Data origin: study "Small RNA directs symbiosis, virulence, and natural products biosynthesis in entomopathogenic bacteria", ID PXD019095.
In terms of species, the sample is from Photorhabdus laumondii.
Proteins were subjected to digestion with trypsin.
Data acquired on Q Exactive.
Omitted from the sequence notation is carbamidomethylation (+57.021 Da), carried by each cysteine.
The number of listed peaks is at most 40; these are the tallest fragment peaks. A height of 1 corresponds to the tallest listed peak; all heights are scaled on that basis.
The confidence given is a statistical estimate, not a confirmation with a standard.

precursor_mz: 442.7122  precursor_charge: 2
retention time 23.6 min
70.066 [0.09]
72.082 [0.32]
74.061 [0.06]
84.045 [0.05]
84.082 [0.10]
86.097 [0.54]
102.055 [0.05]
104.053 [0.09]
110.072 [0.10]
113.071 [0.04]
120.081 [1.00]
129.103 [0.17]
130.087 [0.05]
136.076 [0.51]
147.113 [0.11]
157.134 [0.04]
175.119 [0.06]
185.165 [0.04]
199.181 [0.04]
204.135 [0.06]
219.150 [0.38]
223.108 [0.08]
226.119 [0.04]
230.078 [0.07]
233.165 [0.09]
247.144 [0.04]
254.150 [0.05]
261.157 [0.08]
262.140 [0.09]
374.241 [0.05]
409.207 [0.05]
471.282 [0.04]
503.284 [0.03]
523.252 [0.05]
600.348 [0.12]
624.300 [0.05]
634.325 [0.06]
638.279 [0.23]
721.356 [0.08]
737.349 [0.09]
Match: YSMELGGK (confidence 99%)
Mass error: -1.3 ppm
Share of listed intensity explained: 40%
Backbone bonds with an ion: 7 of 7
From protein: 5-carboxymethyl-2-hydroxymuconate semialdehyde dehydrogenase (hpaE, A0A6L9JJ76)
Taxon: Photorhabdus laumondii
Order not shown by the fragments: none
Interpreted peaks:
mz,ion
84.05,immonium E-H2O
84.08,immonium K-NH3
86.10,immonium L/I
102.06,immonium E
104.05,immonium M
129.10,y1-H2O
130.09,y1-NH3
136.08,immonium Y
147.11,y1
204.14,y2
223.11,a2
261.16,y3
374.24,y4
503.28,y5
634.33,y6
721.36,y7
Probable co-eluting peptide: FVDNFDK (2+, m/z 442.71): b2 247.14, y2 262.14, y3 409.21, y4 523.25, y5 638.28, y6 737.35